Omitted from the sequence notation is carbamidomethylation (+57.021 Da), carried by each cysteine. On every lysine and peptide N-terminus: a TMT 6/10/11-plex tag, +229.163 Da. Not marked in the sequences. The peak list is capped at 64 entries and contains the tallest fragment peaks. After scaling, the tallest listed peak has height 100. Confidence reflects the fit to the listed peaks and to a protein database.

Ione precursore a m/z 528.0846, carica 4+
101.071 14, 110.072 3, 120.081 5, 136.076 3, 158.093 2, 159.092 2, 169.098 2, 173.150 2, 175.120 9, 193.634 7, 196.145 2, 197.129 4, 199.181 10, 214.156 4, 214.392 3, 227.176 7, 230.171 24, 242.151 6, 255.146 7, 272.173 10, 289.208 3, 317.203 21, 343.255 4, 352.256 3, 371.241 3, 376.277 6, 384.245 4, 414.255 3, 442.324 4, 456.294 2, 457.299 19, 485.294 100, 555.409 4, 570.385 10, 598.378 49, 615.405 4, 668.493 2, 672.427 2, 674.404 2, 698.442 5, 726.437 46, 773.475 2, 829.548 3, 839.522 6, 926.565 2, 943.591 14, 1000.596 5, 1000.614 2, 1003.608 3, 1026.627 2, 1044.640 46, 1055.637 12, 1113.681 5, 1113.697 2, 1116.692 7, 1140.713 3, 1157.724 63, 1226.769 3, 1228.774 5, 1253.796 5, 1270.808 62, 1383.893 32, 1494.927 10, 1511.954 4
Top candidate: SPALQILLTNTKVPR [near certain]
PTMs: only the fixed ones | Theoretical neutral mass: 2108.3087 Da | Precursor error: +0.3 ppm | Explained intensity: 84% | Bond coverage: 13 of 14 | Protein: Mevalonate kinase (MVK, Q03426) | Species: Homo sapiens | Measured neutral mass: 2108.309 Da | Stretches of unproven order: T11-K12
Fragment annotation:
imm. Q 101.071
y1-NH3 158.093
internal PA 169.098
y1 175.120
internal VP 197.129
internal IL-CO 199.181
internal LQ-CO 214.156
internal IL 227.176
intact tag 230.171
internal LQ 242.151
y2-NH3 255.146
y2 272.173
a1 289.208
b1 317.203
y3 371.241
b2 414.255
a3 457.299
b3 485.294
a4 570.385
b4 598.378
internal NTKV 672.427
internal TNTK 674.404
a5 698.442
b5 726.437
y5 829.548
b6 839.522
y6-NH3 926.565
y6 943.591
y7-H2O 1026.627
y7 1044.640
y8 1157.724
y9 1270.808
y10 1383.893
y11-NH3 1494.927
y11 1511.954

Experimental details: The sample was sourced from Homo sapiens. Recorded for this sample: strain: iPSC line with NKX2-1 GFP and SFTPC tdTomato reporters; material: iPSC-derived alveolar epithelial type 2 cells; genotype: doxycycline-inducible KRAS G12D in AAVS1; extract: whole proteome; tmt mix: doxycycline vs vehicle. For digestion, trypsin was used. Acquired on Q Exactive HF-X. Multiply charged fragments may be listed at their singly charged m/z, since the data were charge-deconvoluted.